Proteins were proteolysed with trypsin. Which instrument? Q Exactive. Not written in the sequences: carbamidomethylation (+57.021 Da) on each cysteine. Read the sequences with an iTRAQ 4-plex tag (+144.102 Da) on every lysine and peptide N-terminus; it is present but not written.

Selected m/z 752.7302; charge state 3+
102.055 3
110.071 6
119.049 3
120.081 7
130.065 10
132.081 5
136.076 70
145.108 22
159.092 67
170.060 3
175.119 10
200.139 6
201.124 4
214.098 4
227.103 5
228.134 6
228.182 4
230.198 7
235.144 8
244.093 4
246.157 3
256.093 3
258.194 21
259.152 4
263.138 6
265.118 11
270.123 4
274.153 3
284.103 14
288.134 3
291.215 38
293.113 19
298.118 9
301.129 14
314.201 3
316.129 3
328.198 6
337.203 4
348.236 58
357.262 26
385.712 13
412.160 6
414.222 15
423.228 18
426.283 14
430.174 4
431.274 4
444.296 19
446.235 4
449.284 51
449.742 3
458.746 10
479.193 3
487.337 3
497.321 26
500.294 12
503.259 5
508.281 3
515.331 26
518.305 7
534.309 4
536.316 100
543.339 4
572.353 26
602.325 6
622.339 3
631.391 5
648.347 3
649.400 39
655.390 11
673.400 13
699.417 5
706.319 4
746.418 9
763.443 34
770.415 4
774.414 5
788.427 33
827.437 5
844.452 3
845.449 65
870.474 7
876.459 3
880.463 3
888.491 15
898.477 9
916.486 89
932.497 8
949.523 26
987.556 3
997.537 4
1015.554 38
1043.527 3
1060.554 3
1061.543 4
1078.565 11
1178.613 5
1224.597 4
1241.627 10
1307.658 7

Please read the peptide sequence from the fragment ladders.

The precursor, m/z 752.7302 with charge state 3+, has neutral mass 2255.169 Da.

y ions in order from the C-terminus, measured from water plus a proton (19.018):
y1 291.215: +272.197 = K(+144.10)
y2 348.236: +57.021 = G
y3 449.284: +101.048 = T
y4 536.316: +87.032 = S
y5 649.400: +113.084 = L/I
y6 763.443: +114.043 = N
y7 949.523: +186.080 = W
y8 1078.565: +129.042 = E
y9 1241.627: +163.062 = Y
End of the y ladder to MH+: 1014.55 = an unresolved gap

From the N-terminus, the b series, with one proton (1.007) as its origin:
b1 258.194: +257.187 = L/I with the terminal +144.10
b2 357.262: +99.068 = V
b3 444.296: +87.034 = S
b4 515.331: +71.035 = A
b5 572.353: +57.022 = G
b6 673.400: +101.047 = T
b7 788.427: +115.027 = D
b8 845.449: +57.022 = G
b9 916.486: +71.037 = A
b10 1015.554: +99.068 = V
b11 1178.613: +163.059 = Y
b12 1307.658: +129.045 = E

Calculated mass 2255.168 Da; matched peptide LVSAGTDGAVYEWNLSTGK. The steps do not tell L from I, so the letters chosen there are not shown by the ladders.

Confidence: 99%
Annotated peaks:
* 291.215 = y1
* 348.236 = y2
* 449.284 = y3
* 536.316 = y4
* 649.400 = y5
* 763.443 = y6
* 949.523 = y7
* 1078.565 = y8
* 1241.627 = y9
* 258.194 = b1
* 357.262 = b2
* 444.296 = b3
* 515.331 = b4
* 572.353 = b5
* 673.400 = b6
* 788.427 = b7
* 845.449 = b8
* 916.486 = b9
* 1015.554 = b10
* 1178.613 = b11
* 1307.658 = b12
* 431.274 = y3-H2O
* 518.305 = y4-H2O
* 631.391 = y5-H2O
* 746.418 = y6-NH3
* 932.497 = y7-NH3
* 1060.554 = y8-H2O
* 1061.543 = y8-NH3
* 1224.597 = y9-NH3
* 426.283 = b3-H2O
* 497.321 = b4-H2O
* 655.390 = b6-H2O
* 770.415 = b7-H2O
* 827.437 = b8-H2O
* 898.477 = b9-H2O
* 997.537 = b10-H2O
* 230.198 = a1
* 487.337 = a4
* 888.491 = a9
* 987.556 = a10
* 200.139 = int(NL-CO)
* 201.124 = int(LS)
* 228.134 = int(NL)
* 235.144 = int(VY-CO)
* 244.093 = int(DGA)
* 263.138 = int(VY)
* 265.118 = int(YE-CO)
* 288.134 = int(EW-CO)
* 293.113 = int(YE)
* 298.118 = int(EW-H2O)
* 301.129 = int(WN)
* 316.129 = int(EW)
* 412.160 = int(EWN-H2O)
* 430.174 = int(EWN)
* 479.193 = int(YEW)
* 102.055 = immonium E
* 136.076 = immonium Y
* 159.092 = immonium W
* 145.108 = whole tag